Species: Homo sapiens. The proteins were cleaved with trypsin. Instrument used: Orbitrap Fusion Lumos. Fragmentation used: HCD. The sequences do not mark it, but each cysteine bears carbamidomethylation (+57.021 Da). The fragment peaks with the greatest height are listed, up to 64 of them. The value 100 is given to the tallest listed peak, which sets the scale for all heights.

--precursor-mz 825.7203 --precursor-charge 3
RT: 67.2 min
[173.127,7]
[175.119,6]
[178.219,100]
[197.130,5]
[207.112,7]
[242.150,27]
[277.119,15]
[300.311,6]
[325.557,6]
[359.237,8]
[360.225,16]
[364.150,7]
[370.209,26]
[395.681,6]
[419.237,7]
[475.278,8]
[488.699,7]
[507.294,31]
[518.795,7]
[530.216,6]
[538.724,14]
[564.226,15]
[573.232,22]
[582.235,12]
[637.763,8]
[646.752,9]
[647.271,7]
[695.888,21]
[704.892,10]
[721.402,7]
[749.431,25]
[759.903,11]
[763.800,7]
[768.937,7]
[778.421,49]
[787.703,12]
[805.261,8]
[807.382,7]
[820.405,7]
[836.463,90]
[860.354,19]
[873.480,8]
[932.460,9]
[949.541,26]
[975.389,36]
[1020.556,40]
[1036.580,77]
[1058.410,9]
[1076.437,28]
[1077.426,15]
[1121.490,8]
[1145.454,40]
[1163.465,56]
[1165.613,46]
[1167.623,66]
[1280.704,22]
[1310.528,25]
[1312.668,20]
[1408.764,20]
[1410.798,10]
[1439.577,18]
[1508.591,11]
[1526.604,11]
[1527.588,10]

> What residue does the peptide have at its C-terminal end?
Lysine (K).

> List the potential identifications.
GLCRDEEDTSFESLSK[+114.0429]FNVK
Est. probability: 0.99

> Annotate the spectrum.
y3 (360.225), y4 (507.294), y5 (749.431), y6 (836.463), y7 (949.541), y7^2+ (475.278), y8 (1036.580), y8^2+ (518.795), y9 (1165.613), b7 (860.354), b8 (975.389), b9 (1076.437), b9^2+ (538.724), b10 (1163.465), b10^2+ (582.235), b11 (1310.528), b12 (1439.577), b13 (1526.604), b13^2+ (763.800), b9-H2O (1058.410), b9-NH3^2+ (530.216), b10-H2O (1145.454), b10-H2O^2+ (573.232), b13-H2O (1508.591), int. FE (277.119), int. SFE (364.150)